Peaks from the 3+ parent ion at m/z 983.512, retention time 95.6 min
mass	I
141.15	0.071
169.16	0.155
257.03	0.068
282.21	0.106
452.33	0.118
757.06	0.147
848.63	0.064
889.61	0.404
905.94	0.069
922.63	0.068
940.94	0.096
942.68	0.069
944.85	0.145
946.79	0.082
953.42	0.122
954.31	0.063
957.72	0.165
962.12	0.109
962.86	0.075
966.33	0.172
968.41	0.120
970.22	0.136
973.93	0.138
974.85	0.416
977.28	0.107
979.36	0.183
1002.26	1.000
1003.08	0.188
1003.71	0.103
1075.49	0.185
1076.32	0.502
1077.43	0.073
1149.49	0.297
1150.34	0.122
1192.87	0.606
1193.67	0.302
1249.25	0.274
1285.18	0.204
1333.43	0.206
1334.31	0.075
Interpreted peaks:
- 1002.26: y18²⁺
- 1192.87: y21²⁺
- 889.61: y24³⁺
- 1149.49: y20²⁺
- 1249.25: y22²⁺
- 1333.43: y24²⁺
- 1075.49: y19²⁺
- 757.06: y14²⁺
- 953.42: y17²⁺
- 452.33: b5
- 946.79: b9
Proposed peptide: LGIPAISFFPYTEPSLRDPTGSEALNR [0.90]
Modified residues: none
Molecular formula: C134H206N34O41
Matched intensity: 45%
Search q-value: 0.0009
Source protein: Delta-aminolevulinic acid dehydratase (hemB, A0AAX3WFN2)
Location: 93-119
Taxon: Methylorubrum extorquens
Precursor neutral mass: 2947.514 Da
Order taken from the database: L1-I3, P4-A5, Y11-E13, P14-R27

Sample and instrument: Taxon: Methylorubrum extorquens PA1. Conditions of this sample: strain: PA1; material: bacterial cells; setting: in planta (Arabidopsis thaliana phyllosphere). Digestion protease: trypsin. Spectra were recorded on Orbitrap Fusion using HCD fragmentation. The fragment scans are low resolution (about ±0.5 m/z).